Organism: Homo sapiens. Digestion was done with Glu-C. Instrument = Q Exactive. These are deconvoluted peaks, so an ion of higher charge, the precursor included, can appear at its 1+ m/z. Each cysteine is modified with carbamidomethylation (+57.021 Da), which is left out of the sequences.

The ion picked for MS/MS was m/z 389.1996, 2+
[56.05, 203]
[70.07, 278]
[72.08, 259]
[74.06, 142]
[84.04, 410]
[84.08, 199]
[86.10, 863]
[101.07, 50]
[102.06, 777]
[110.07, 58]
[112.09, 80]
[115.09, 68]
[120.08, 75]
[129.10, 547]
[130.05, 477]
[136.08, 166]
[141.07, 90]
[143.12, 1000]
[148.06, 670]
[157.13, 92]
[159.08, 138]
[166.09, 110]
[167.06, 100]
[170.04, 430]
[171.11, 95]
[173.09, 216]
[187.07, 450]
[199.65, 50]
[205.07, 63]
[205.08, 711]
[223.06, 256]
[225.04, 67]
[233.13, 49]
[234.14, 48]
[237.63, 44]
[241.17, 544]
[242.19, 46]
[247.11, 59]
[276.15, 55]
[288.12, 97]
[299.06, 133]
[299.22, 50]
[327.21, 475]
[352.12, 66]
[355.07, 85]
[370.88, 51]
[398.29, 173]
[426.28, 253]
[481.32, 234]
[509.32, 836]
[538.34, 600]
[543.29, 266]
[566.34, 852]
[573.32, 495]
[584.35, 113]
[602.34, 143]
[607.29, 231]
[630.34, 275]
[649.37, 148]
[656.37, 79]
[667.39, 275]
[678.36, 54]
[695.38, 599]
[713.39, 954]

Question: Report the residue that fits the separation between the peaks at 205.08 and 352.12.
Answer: Here the gap is 147.04, a match for methionine (M) with oxidation with its residue mass of 147.04.

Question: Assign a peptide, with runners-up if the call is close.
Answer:
  GLRVM(+15.99)GE - 99%

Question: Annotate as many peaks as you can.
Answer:
148.06 → y1
205.08 → y2
352.12 → y3
607.29 → y5
171.11 → b2
327.21 → b3
426.28 → b4
573.32 → b5
630.34 → b6
130.05 → y1-H2O
187.07 → y2-H2O
288.12 → y3-CH4SO
543.29 → y5-CH4SO
656.37 → y6-CH4SO
509.32 → b5-CH4SO
566.34 → b6-CH4SO
143.12 → a2
299.22 → a3
398.29 → a4
602.34 → a6
72.08 → immonium V
84.04 → immonium E-H2O
86.10 → immonium L/I
102.06 → immonium E
112.09 → immonium R-NH3

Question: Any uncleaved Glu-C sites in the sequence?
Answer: Missed sites: 0.

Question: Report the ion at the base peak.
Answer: The peak at m/z 143.12 comes from a2, that is, the first 2 residues (GL), charge 1+, minus CO.